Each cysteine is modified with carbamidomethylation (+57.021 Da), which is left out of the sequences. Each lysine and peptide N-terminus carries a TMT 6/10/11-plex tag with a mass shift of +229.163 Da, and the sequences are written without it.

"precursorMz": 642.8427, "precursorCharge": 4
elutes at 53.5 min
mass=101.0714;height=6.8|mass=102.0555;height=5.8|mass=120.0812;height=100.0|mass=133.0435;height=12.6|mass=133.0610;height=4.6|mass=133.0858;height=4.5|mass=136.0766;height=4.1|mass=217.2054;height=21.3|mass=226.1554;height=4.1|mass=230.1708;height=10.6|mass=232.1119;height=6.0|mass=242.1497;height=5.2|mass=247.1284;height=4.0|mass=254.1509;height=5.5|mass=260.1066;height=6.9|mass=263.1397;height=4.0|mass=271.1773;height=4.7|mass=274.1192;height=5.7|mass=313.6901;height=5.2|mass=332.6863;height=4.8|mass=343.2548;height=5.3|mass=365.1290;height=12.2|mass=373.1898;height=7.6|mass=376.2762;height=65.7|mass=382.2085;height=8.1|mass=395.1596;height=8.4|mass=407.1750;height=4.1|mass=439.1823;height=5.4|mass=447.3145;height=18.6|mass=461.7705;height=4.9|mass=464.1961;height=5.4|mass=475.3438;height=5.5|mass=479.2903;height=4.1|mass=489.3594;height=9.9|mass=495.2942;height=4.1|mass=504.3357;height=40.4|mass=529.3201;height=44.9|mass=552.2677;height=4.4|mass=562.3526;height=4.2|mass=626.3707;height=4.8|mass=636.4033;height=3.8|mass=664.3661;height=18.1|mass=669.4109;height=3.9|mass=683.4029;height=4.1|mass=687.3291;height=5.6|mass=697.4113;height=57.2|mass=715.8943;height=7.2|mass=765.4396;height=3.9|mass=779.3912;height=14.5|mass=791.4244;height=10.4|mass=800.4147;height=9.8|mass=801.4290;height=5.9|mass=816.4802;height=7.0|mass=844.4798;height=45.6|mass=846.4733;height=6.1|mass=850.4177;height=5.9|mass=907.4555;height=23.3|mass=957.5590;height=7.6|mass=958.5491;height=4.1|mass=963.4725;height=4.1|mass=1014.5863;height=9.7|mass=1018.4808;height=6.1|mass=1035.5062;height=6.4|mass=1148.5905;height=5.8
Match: LADPAFIGFCVLQGADCGAK (prob. 99%)
Mods: only the fixed ones
Molecular formula: C109[13C]8H184N26[15N]2O32S2
Calculated monoisotopic mass: 2567.3282 Da
Matched intensity: 75%
Protein: UDP-N-acetylhexosamine pyrophosphorylase-like protein 1 (Uap1l1, B5DEH4)
Residues: 262-281
Observed mass: 2567.342 Da
Stretches of unproven order: A2-D3, F9-V11
Fragment annotation:
- 101.0714: imm Q
- 120.0812: imm F
- 133.0435: imm C(cam)
- 230.1708: intact tag
- 232.1119: int(CV-CO)
- 242.1497: int(LQ)
- 260.1066: int(CV)
- 332.6863: y4^2
- 343.2548: b1
- 365.1290: int(GFC)
- 373.1898: int(CVL)
- 376.2762: y1
- 407.1750: int(FCV)
- 447.3145: y2
- 464.1961: int(GFCV)
- 504.3357: y3
- 529.3201: b3
- 626.3707: b4
- 664.3661: y4
- 669.4109: a5
- 697.4113: b5
- 779.3912: y5
- 816.4802: a6
- 844.4798: b6
- 850.4177: y6
- 907.4555: y7
- 957.5590: b7
- 963.4725: y16-NH3^2
- 1014.5863: b8
- 1018.4808: y8-NH3
- 1035.5062: y8
- 1148.5905: y9

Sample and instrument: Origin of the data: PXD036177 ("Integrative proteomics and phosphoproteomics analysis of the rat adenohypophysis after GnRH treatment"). Organism of origin: Rattus norvegicus. Sample conditions: material: adenohypophysis; multiplexed conditions: negative control and GnRH (gonadorelin) treated. Proteins were digested with trypsin. Fragmentation was carried out by HCD, with Q Exactive HF as the instrument.